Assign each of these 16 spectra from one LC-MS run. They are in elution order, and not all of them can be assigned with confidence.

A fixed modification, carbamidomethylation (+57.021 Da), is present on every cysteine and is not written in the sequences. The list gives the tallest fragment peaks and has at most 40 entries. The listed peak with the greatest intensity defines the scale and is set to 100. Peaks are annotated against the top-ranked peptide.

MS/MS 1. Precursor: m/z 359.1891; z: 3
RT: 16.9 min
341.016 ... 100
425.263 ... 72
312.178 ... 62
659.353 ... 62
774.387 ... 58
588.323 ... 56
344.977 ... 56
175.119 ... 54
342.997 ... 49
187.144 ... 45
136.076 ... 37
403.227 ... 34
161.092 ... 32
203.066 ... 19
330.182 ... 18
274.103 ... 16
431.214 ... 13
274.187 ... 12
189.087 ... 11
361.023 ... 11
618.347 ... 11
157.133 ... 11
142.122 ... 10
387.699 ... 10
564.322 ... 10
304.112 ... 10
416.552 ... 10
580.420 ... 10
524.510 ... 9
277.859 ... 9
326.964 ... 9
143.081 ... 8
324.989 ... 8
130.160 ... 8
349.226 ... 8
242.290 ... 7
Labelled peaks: y1 at 175.119, y2 at 312.178, y3 at 425.263, y4 at 588.323, y5 at 659.353, y5^2 at 330.182, y6 at 774.387, y6^2 at 387.699, y7^2 at 431.214, a2 at 187.144, int TS-CO at 161.092, int TS at 189.087, int SD at 203.066, int SDA at 274.103, int TSD at 304.112, immonium Y at 136.076
Ranked matches:
- ITSDAYIHR	99%
Precursor mass error: -0.3 ppm
Bonds covered: 7 of 8
Source protein: Uncharacterized protein (ANN_23811, A0ABQ8SMK3)
Measured neutral mass: 1074.545 Da

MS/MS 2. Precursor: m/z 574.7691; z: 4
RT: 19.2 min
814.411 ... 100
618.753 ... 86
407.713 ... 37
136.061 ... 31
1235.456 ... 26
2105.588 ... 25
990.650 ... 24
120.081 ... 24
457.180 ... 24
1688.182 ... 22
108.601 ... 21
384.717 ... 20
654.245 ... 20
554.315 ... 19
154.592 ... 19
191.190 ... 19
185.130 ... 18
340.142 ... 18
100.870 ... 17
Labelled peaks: y6 at 814.411, y6^2 at 407.713, b7^2 at 457.180, b10^2 at 618.753, immonium F at 120.081
Ranked matches:
- HQEEHHDPPEFVPYEHLR	60%
Measured neutral mass: 2295.047 Da

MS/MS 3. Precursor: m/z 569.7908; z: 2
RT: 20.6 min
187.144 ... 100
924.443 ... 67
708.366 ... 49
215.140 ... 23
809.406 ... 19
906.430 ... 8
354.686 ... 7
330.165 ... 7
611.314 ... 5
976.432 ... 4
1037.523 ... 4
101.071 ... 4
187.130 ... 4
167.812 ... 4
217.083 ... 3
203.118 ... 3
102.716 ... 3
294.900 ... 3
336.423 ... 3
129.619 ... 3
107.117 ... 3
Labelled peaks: y5 at 611.314, y6 at 708.366, y6^2 at 354.686, y7 at 809.406, y8 at 924.443, y9 at 1037.523, b2 at 215.140, b3 at 330.165, y8-H2O at 906.430, a2 at 187.144, int DT at 217.083
Ranked matches:
- TIDTPYSSVR	99%
Precursor mass error: +0.4 ppm
Bonds covered: 5 of 9
Source protein: Uncharacterized protein (ANN_16827, A0ABQ8STC0)
Measured neutral mass: 1137.567 Da

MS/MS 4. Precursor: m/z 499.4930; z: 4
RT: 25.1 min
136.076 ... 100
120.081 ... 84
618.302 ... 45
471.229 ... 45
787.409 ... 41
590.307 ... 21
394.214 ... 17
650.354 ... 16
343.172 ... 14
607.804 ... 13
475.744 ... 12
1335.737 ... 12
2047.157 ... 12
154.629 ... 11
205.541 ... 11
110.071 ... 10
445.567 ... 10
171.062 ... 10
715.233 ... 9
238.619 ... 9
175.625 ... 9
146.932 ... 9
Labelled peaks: y5 at 650.354, y6 at 787.409, y6^2 at 394.214, y7^2 at 475.744, y9^2 at 607.804, b3 at 343.172, b4 at 471.229, b5 at 618.302, a5 at 590.307, immonium H at 110.071, immonium F at 120.081, immonium Y at 136.076
Ranked matches:
- RGEQFYYTYHQIYAR	99%
Precursor mass error: -0.3 ppm
Bonds covered: 7 of 14
Measured neutral mass: 1993.943 Da

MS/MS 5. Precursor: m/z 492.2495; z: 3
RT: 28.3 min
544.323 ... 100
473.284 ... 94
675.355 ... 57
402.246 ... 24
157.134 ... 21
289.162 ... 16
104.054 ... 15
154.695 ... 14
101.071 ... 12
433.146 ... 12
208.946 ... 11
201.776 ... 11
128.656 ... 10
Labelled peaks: y2 at 289.162, y3 at 402.246, y4 at 473.284, y5 at 544.323, y6 at 675.355, a2 at 157.134, immonium Q at 101.071, immonium M at 104.054
Ranked matches:
- ALQAAESEMAALNR	90%
Precursor mass error: +1.4 ppm
Bonds covered: 5 of 13
Measured neutral mass: 1473.727 Da

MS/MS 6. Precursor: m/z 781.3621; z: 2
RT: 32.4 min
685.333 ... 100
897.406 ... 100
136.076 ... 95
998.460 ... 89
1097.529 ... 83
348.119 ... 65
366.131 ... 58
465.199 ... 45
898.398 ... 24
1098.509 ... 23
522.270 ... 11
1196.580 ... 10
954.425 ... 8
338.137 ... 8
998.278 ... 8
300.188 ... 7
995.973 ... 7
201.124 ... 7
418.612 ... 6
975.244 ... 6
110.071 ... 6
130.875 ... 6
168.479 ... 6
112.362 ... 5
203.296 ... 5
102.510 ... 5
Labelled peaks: y4 at 522.270, y5 at 685.333, y7 at 897.406, y8 at 998.460, y9 at 1097.529, b3 at 366.131, b4 at 465.199, b3-H2O at 348.119, a3 at 338.137, int VT at 201.124, immonium Y at 136.076
Ranked matches:
- DSYVVTPDYPSYR	99%
Precursor mass error: +0.0 ppm
Bonds covered: 6 of 12
Measured neutral mass: 1560.710 Da

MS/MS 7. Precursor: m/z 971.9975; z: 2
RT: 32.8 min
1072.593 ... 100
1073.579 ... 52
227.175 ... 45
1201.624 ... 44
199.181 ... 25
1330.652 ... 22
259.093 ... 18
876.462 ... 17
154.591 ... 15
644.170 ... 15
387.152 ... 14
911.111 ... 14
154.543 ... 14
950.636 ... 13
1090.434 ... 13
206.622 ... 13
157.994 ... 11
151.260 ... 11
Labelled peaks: y8 at 876.462, y10 at 1072.593, y11 at 1201.624, y12 at 1330.652, b2 at 227.175, a2 at 199.181, int EE at 259.093, int EEQ at 387.152
Ranked matches:
- LLEEQEEPVSVTEVDVK	90%
Precursor mass error: +1.1 ppm
Bonds covered: 5 of 16
Source protein: Titin (ANN_21788, A0ABQ8S6R5)
Measured neutral mass: 1941.980 Da

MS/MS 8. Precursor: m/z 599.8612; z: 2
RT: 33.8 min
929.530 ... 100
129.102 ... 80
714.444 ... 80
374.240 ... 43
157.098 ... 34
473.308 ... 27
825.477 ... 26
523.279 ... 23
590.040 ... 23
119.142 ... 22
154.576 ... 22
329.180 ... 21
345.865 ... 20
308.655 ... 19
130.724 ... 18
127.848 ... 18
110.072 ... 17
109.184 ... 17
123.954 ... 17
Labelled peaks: y3 at 374.240, y4 at 473.308, y6 at 714.444, y8 at 929.530, b2 at 157.098, b8 at 825.477, a2 at 129.102, int LSQ at 329.180
Ranked matches:
- GVLSQIQVNLK	99%
Precursor mass error: -0.2 ppm
Bonds covered: 5 of 10
Source protein: Vitellogenin-2 (VG2, Q9BPS0)
Measured neutral mass: 1197.708 Da

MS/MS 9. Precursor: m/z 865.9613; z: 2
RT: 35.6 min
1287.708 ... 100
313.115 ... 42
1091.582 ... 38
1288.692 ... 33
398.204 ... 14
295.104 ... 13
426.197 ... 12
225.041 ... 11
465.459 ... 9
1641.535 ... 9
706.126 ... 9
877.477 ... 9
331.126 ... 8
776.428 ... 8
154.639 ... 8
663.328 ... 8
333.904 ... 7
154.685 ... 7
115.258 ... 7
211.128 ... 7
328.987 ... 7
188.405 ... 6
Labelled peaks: y6 at 663.328, y7 at 776.428, y8 at 877.477, y10 at 1091.582, y12 at 1287.708, b4 at 331.126, b4-H2O at 313.115, b5-H2O at 426.197
Ranked matches:
- EGGSIPVTLTLQETTGK	90%
Precursor mass error: -1.0 ppm
Bonds covered: 6 of 16
Source protein: Cytosolic non-specific dipeptidase (ANN_20468, A0ABQ8SCN4)
Measured neutral mass: 1729.908 Da

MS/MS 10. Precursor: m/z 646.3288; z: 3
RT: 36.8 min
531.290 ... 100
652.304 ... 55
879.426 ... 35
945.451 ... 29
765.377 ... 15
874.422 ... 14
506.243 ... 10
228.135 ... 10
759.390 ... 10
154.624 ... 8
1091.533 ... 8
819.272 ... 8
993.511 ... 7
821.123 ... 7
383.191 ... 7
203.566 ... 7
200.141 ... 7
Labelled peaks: y5 at 531.290, y7 at 759.390, y8 at 874.422, y9 at 945.451, b6 at 652.304, b7 at 765.377, b7^2 at 383.191, b8 at 879.426, b5-H2O at 506.243
Ranked matches:
- DHASIQINIADIDPTTGR	90%
Precursor mass error: -0.2 ppm
Bonds covered: 7 of 17
Source protein: Small ribosomal subunit protein eS21 (ANN_18981, A0ABQ8SSE0)
Measured neutral mass: 1935.965 Da

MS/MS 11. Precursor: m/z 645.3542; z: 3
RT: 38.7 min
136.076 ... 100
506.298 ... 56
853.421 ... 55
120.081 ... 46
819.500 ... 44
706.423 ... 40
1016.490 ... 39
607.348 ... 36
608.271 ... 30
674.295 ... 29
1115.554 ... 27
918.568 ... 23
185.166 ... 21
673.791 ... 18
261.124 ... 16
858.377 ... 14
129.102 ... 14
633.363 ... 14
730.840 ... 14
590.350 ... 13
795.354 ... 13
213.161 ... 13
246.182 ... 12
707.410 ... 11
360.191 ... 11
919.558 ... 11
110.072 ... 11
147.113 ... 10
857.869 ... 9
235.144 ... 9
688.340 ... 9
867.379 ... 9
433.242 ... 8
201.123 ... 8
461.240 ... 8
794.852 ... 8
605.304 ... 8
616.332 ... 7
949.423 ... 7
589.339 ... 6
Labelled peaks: y1 at 147.113, y2 at 246.182, y4 at 506.298, y5 at 607.348, y7 at 819.500, y8 at 918.568, b6 at 605.304, b8 at 853.421, b9 at 1016.490, b10 at 1115.554, y1-H2O at 129.102, y5-H2O at 589.339, b7-H2O at 688.340, int VI-CO at 185.166, int VT at 201.123, int VI at 213.161, int PY at 261.124, int PYV at 360.191, int VTPY at 461.240, immonium F at 120.081, immonium Y at 136.076
Ranked matches:
- KGGQAYTFYVIVTPYVK	99%
Precursor mass error: +3.0 ppm
Bonds covered: 8 of 16
Measured neutral mass: 1933.041 Da

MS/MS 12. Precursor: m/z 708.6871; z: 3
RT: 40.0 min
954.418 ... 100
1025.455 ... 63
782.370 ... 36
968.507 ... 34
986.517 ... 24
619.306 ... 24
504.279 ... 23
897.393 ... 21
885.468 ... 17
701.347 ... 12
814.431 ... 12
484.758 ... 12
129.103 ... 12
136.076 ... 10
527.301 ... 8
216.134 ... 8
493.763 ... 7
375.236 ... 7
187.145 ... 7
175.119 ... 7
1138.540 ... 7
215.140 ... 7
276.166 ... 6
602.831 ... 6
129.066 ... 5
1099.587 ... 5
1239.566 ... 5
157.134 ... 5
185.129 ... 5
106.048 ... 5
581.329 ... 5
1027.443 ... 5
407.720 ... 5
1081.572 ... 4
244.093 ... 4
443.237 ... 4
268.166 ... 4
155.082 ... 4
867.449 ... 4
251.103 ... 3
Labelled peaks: y1 at 175.119, y2 at 276.166, y3 at 375.236, y4 at 504.279, y5 at 619.306, y6 at 782.370, y7 at 897.393, y8 at 954.418, y9 at 1025.455, y10 at 1138.540, b2 at 216.134, b6 at 701.347, b7 at 814.431, b7^2 at 407.720, b8 at 885.468, b8^2 at 443.237, b9 at 986.517, b9^2 at 493.763, b9-H2O at 968.507, b9-H2O^2 at 484.758, int AG at 129.066, int LA-CO at 157.134, int LA at 185.129, int TL-CO at 187.145, int TL at 215.140, int AGD at 244.093, immonium Y at 136.076
Ranked matches:
- SKVEQELATLAGDYDEVTR	99%
Precursor mass error: +0.6 ppm
Bonds covered: 14 of 18
Measured neutral mass: 2123.039 Da

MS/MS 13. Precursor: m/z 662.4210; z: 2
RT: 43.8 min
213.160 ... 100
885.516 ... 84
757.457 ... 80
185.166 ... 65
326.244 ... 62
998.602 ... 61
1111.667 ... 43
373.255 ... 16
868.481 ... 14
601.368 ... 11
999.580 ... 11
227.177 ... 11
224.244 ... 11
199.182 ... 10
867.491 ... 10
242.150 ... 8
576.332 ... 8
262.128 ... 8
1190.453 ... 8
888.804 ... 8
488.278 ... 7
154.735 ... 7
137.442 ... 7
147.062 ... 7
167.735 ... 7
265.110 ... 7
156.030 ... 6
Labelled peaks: y3 at 373.255, y4 at 488.278, y5 at 601.368, y7 at 757.457, y8 at 885.516, y9 at 998.602, b2 at 213.160, b3 at 326.244, y8-NH3 at 868.481, a2 at 185.166, int LL-CO at 199.182, int LL at 227.177, int LQ at 242.150
Ranked matches:
- LVLLQGVLDVVR	99%
Precursor mass error: -0.8 ppm
Bonds covered: 7 of 11
Source protein: 4-aminobutyrate aminotransferase, mitochondrial (ANN_20689, A0ABQ8SEF8)
Measured neutral mass: 1322.827 Da

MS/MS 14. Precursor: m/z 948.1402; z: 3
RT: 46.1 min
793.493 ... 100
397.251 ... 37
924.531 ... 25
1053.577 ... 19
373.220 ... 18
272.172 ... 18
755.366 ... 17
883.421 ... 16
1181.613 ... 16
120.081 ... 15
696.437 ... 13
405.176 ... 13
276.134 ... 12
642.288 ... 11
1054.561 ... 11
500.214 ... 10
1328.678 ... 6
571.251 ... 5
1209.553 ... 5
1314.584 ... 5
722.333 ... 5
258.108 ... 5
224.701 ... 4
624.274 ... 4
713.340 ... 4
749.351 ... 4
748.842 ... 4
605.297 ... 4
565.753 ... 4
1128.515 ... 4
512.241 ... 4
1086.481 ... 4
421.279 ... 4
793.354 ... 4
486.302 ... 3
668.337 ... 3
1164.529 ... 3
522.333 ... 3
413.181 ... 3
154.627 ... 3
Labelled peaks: y2 at 272.172, y3 at 373.220, y4 at 486.302, y6 at 696.437, y7 at 793.493, y7^2 at 397.251, y8 at 924.531, y9 at 1053.577, y10 at 1181.613, y11 at 1328.678, b4 at 500.214, b5 at 571.251, b6 at 642.288, b7 at 755.366, b8 at 883.421, b11 at 1128.515, b6-H2O at 624.274, int QE at 258.108, int FQ at 276.134, int FQE at 405.176, int PWE at 413.181, int PPLL at 421.279, int PWEAAL at 668.337, immonium F at 120.081
Ranked matches:
- SPWEAALQTGSVDTAFQEMPPLLTPR	99%
Precursor mass error: -0.7 ppm
Bonds covered: 15 of 25
Source protein: Uncharacterized protein (ANN_06630, A0ABQ8TEX6)
Measured neutral mass: 2841.399 Da

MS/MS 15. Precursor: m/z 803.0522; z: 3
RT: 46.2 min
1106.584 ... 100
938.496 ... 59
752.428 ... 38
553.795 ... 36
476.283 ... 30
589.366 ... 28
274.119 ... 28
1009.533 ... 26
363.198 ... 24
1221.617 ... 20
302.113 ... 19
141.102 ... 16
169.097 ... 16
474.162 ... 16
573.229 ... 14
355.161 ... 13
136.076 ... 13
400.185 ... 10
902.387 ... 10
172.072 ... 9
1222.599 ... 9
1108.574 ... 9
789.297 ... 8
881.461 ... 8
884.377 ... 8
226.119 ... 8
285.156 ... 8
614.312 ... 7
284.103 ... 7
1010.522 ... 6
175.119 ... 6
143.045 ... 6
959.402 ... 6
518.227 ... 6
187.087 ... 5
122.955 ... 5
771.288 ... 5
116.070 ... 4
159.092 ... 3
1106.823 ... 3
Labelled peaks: y1 at 175.119, y3 at 363.198, y4 at 476.283, y5 at 589.366, y6 at 752.428, y8 at 938.496, y9 at 1009.533, y10 at 1106.584, y10^2 at 553.795, y11 at 1221.617, b2 at 302.113, b4 at 474.162, b5 at 573.229, b7 at 789.297, b8 at 902.387, b9 at 959.402, b2-H2O at 284.103, b7-H2O at 771.288, b8-H2O at 884.377, a2 at 274.119, int PA-CO at 141.102, int PA at 169.097, int GN at 172.072, int PAG at 226.119, int LGN at 285.156, int PAGE at 355.161, int GNLD at 400.185, int PAGEY at 518.227, immonium Y at 136.076, immonium W at 159.092
Ranked matches:
- DWGDVDTLGNLDPAGEYIISTR	99%
Precursor mass error: +0.3 ppm
Bonds covered: 15 of 21
Measured neutral mass: 2406.135 Da

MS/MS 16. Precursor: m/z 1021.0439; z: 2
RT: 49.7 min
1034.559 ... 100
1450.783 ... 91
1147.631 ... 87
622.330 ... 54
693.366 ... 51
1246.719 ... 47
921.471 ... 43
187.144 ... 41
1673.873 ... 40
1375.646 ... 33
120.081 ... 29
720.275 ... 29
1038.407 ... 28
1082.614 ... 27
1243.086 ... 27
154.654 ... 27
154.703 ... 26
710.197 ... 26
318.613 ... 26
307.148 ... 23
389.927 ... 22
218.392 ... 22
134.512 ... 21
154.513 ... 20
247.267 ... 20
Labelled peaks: y5 at 622.330, y6 at 693.366, y8 at 921.471, y9 at 1034.559, y10 at 1147.631, y11 at 1246.719, y13 at 1450.783, a2 at 187.144, immonium F at 120.081
Ranked matches:
- TINDFGFVILEVAGVYQR	90%
Precursor mass error: +2.6 ppm
Bonds covered: 7 of 17
Source protein: Ig-like domain-containing protein (ANN_21792, A0ABQ8S705)
Measured neutral mass: 2040.073 Da

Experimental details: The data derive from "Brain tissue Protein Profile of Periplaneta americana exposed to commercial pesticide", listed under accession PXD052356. The sample under study is from Periplaneta americana. Proteome of brain tissue from American cockroaches killed by exposure to a commercial pesticide (Laxman Rekha) was profiled to identify proteins expressed under pesticide stress. A single pooled brain lysate from treated insects was analysed. The proteins had been digested by trypsin. The spectra come from Q Exactive, and fragmentation was by HCD.